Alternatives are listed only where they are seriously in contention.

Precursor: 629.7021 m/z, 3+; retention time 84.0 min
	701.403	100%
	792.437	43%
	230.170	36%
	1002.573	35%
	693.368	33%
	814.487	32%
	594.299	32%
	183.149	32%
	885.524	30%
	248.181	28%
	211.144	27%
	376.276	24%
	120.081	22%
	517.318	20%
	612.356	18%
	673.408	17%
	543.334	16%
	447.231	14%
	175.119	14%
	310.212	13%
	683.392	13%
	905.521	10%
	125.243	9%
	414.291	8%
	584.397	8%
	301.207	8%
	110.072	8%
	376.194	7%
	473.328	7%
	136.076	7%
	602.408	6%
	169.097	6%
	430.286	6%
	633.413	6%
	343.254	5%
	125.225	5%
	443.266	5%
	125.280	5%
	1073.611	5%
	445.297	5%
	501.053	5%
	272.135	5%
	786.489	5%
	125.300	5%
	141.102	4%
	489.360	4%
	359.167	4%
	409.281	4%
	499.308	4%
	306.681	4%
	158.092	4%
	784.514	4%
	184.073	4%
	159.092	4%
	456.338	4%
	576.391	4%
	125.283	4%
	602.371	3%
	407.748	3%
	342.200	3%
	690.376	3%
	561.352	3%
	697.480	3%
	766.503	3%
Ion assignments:
y1: 175.119
y3: 376.194
y4: 447.231
y5: 594.299
y6: 693.368
y7: 792.437
y8: 905.521
y9: 1002.573
y10: 1073.611
b1: 301.207
b2: 414.291
b3: 543.334
b5: 701.403
b6: 814.487
b7: 885.524
y1-NH3: 158.092
y2-NH3: 272.135
y3-NH3: 359.167
b4-H2O: 612.356
b5-H2O: 683.392
a5: 673.408
a6: 786.489
int. AP-CO: 141.102
int. AP: 169.097
int. PI-CO: 183.149
int. PI: 211.144
int. PIV: 310.212
int. PIVV: 409.281
imm(F): 120.081
tag ion: 230.170
Best candidate: [+229.1629]-ALESAIAPIVVFASNR
Confidence: 0.99
Modified residues: a TMT 6/10/11-plex tag on the N-terminus; Formula: C83[13C]4H144N21[15N]O24; Monoisotopic mass: 1886.0828 Da; Error: +0.9 ppm; Backbone bonds with an ion: 13 of 15; Observed mass: 1886.084 Da

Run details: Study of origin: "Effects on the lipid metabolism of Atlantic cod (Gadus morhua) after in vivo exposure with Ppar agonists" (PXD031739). Sample from Gadus morhua. The sample: material: liver. Digestion: trypsin. Instrument: Q Exactive, HCD.